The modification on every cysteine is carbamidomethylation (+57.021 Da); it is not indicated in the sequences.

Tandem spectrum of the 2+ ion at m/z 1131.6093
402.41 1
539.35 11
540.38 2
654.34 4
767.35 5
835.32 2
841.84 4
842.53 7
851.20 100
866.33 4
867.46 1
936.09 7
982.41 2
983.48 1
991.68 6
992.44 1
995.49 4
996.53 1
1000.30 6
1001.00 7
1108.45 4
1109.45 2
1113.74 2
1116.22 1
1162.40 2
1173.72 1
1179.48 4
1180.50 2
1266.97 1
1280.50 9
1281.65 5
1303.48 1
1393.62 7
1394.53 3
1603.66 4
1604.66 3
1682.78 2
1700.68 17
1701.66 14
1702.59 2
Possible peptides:
* FDEGLPPILTALEVLDHNIR, probability 99%
Modified residues: none
Chemical formula: C103H164N26O31
Share of listed intensity explained: 87%
Precursor neutral mass: 2261.204 Da
Order not shown by the fragments: F1-D2, G4-L5, P7-I8, H17-R20
Assigned peaks: y4 = 539.35, y5 = 654.34, y6 = 767.35, y7 = 866.33, y8 = 995.49, y9 = 1108.45, y10 = 1179.48, y11 = 1280.50, y12 = 1393.62, y14 = 1603.66, y15 = 1700.68, y17²⁺ = 936.09, y18²⁺ = 1000.30, b9 = 982.41, y10-NH3 = 1162.40, y15-H2O = 1682.78, y15-H2O²⁺ = 841.84, b8-H2O or y15²⁺ = 851.20, y4 isotope = 540.38, y7 isotope = 867.46, b9 isotope = 983.48, y8 isotope = 996.53, y9 isotope = 1109.45, y10 isotope = 1180.50, y11 isotope = 1281.65, y12 isotope = 1394.53, y14 isotope = 1604.66, y15 isotope = 1701.66

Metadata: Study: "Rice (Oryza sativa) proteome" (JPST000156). Origin (species): Oryza sativa. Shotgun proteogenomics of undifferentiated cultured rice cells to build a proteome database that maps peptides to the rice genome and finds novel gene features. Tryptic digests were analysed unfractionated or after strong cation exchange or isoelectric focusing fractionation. The sample: material: undifferentiated cultured cells; extract: tryptic digest. Enzyme: trypsin. Spectra were acquired on LTQ Orbitrap. Fragment masses are of low resolution, good to about 0.5 m/z.